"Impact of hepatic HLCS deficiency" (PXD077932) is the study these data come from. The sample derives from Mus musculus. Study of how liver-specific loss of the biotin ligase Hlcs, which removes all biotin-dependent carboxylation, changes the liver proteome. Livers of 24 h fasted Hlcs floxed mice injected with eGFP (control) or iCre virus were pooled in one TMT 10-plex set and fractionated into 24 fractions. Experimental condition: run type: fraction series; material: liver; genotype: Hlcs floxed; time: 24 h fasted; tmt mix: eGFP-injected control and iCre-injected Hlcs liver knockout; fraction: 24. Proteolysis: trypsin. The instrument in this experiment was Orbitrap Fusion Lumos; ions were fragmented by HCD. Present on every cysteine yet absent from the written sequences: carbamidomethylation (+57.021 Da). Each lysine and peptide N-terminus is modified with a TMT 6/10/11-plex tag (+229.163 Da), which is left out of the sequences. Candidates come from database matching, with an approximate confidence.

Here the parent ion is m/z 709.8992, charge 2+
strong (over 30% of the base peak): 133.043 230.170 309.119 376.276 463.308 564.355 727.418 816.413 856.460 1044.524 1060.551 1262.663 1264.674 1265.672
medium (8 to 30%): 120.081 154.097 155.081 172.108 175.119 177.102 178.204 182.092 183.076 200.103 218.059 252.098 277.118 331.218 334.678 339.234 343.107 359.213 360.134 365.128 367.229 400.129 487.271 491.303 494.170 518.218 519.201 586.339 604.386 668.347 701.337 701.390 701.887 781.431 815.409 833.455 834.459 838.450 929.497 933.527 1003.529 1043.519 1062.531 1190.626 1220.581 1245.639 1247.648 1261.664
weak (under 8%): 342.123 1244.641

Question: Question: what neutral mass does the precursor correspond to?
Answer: 1417.784 Da, found by subtracting 1.00728 from the m/z and multiplying the difference by 2.

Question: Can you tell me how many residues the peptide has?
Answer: 8 residues long.

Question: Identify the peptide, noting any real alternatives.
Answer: EQVNDLDK [secure]

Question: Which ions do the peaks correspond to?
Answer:
376.276,y1
491.303,y2
604.386,y3
833.455,y5
359.213,b1
487.271,b2
586.339,b3
815.409,b5
1043.519,b7
331.218,a1
701.390,prec-NH3++
230.170,cleaved tag
701.887,prec-NH3++ iso1

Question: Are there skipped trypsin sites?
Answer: No, none.

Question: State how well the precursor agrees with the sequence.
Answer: The calculated m/z equals 709.8982; accordingly, the error equals +1.4 ppm.

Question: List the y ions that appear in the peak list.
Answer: y1, y2, y3 and y5.